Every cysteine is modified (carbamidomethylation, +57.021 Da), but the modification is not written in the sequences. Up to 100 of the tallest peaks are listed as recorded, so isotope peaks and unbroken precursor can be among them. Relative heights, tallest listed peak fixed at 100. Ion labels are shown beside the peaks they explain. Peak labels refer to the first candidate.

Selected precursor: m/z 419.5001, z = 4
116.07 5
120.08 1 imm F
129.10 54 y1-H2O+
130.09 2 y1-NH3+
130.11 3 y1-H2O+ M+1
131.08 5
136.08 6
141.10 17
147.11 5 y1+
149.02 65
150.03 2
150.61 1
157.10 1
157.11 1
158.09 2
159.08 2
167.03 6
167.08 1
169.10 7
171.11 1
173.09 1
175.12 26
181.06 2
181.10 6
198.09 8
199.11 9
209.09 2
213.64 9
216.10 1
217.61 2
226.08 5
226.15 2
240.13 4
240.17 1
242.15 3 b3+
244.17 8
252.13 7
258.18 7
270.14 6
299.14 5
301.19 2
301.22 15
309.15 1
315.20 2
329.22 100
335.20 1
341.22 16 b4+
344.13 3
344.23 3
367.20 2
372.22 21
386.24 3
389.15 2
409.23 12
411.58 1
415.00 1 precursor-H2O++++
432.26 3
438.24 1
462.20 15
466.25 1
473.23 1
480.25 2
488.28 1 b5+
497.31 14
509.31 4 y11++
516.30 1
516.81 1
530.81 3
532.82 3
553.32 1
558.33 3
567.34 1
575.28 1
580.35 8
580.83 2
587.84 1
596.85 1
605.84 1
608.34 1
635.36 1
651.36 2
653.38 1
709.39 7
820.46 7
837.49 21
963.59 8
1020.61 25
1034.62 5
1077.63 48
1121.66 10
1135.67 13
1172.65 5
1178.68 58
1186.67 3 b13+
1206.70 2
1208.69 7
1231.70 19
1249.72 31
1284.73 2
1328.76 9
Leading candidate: AGLVFLGLALSSGATVAK
Certainty: 90%
Other candidates: none
Modifications: none
Mass error: -0.2 ppm
Backbone bonds with an ion: 6 of 17
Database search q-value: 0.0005
Protein match: Polycystin-1-like protein 2 (Pkd1l2, Q7TN88)
Location: 2-19
Taxon: Mus musculus
Measured neutral mass: 1673.971 Da

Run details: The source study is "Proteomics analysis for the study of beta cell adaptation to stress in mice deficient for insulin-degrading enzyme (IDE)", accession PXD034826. The sample was taken from Mus musculus. The digesting enzyme was trypsin. These spectra were measured on timsTOF. Peaks come from MaxQuant's processed lists, in which most multiply charged fragments are given as 1+.